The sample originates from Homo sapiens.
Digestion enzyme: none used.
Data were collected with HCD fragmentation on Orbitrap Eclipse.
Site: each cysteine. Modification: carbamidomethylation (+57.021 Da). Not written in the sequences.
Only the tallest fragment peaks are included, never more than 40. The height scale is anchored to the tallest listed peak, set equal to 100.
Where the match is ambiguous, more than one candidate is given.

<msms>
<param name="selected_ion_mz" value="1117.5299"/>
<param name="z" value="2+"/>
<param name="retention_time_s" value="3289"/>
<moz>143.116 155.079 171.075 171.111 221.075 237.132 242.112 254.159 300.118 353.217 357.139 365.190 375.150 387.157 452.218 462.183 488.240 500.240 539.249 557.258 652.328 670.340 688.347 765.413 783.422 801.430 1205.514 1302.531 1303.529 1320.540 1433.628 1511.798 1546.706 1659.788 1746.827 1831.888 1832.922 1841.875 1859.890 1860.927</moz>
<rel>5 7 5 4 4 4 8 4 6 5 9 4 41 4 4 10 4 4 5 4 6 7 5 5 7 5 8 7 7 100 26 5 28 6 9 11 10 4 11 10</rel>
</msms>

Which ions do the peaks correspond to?
143.116 = a2+, 155.079 = internal-PG, 171.111 = b2+, 221.075 = y2+, 242.112 = internal-SPG, 254.159 = internal-PR, 357.139 = y4-H2O+, 375.150 = y4+, 462.183 = y5+, 488.240 = b5+, 557.258 = b6-H2O+, 670.340 = b7-H2O+, 688.347 = b7+, 783.422 = b8-H2O+, 801.430 = b8+, 1302.531 = y12-H2O+, 1303.529 = y12-NH3+, 1320.540 = y12+, 1433.628 = y13+, 1511.798 = b14+, 1546.706 = y14+, 1659.788 = y15+, 1746.827 = y16+, 1841.875 = b17-H2O+, 1859.890 = b17+

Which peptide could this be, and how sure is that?
GLSTESILIPRQSETCSPGSD
Confidence: confident
Other candidates: none